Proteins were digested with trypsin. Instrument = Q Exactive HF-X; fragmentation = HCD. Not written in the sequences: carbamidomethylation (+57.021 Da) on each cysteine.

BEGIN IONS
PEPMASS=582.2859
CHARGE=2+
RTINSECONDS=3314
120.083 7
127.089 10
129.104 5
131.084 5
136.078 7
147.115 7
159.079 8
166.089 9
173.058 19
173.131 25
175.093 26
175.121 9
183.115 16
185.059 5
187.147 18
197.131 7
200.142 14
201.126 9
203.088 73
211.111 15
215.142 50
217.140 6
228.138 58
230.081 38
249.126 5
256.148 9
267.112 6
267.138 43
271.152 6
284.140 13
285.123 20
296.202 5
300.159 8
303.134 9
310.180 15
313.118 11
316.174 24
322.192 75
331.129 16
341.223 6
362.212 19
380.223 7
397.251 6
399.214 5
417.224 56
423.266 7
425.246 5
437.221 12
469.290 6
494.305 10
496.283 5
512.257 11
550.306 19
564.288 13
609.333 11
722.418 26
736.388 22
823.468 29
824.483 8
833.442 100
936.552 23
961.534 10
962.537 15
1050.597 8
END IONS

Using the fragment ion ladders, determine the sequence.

A precursor at m/z 582.2859 with charge 2+ means a neutral mass of 1162.557 Da.

y ladder (C-terminus first), start = water + proton (19.018):
y1 175.121: +156.103 = R
y2 322.192: +147.071 = F
y3 437.221: +115.029 = D
y4 550.306: +113.085 = L/I
y5 736.388: +186.082 = W
y6 833.442: +97.054 = P
Final y -> MH+: 330.12 = a gap, left open

From the N-terminus, the b series, with one proton (1.007) as its origin:
b2 173.058: +172.051 = a gap (could be D + G, in either order)
b3 230.081: +57.023 = G
b4 331.129: +101.048 = T

Putting the steps together: {172.051}GTPWLDFR. This is not a full sequence. Read L as L or I.

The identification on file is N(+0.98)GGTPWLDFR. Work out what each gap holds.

- N(+0.98)G: calculated 172.048, observed 172.051
The whole peptide comes to 1162.541 Da, against 1162.557 measured.

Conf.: firm
Marked peaks: 120.083 -> Imm-F, 173.058 -> b2, 175.121 -> y1, 230.081 -> b3, 303.134 -> a4, 313.118 -> b4-H2O, 322.192 -> y2, 331.129 -> b4, 417.224 -> y6²⁺, 437.221 -> y3, 512.257 -> int. PWLD, 550.306 -> y4, 736.388 -> y5, 833.442 -> y6